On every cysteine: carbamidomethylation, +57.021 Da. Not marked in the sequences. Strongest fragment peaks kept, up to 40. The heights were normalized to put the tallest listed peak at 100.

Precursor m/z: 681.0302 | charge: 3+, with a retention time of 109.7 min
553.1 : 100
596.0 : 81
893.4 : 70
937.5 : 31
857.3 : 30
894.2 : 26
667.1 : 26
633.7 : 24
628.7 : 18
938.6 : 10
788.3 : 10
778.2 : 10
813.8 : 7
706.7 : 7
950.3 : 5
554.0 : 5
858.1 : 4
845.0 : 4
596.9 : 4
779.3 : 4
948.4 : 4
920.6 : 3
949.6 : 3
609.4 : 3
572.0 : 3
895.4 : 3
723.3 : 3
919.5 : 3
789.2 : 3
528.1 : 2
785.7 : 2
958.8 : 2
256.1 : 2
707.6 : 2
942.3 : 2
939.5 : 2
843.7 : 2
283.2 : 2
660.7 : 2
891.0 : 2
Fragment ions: 553.1: y9++, 778.2: y13++, 813.8: y14++ +A, 857.3: y15++ +S, 628.7: y17+++ +GI, 723.3: b7, 937.5: b9 +VD, 785.7: b14++, 919.5: b9-H2O, 938.6: b9 M+1
ID: [Carbamyl]-DGISAHVVDLRTVYPLDK (very low)

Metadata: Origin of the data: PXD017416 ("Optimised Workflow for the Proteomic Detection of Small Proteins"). The sample under study is from Bacillus subtilis subsp. subtilis str. 168. Conditions of this sample: strain: 168 trp+; material: cells; extract: Lys-C digest; method: LTQ Orbitrap Elite, CID. These are CID spectra. Fragments were measured at unit resolution, so match them within 0.5 m/z.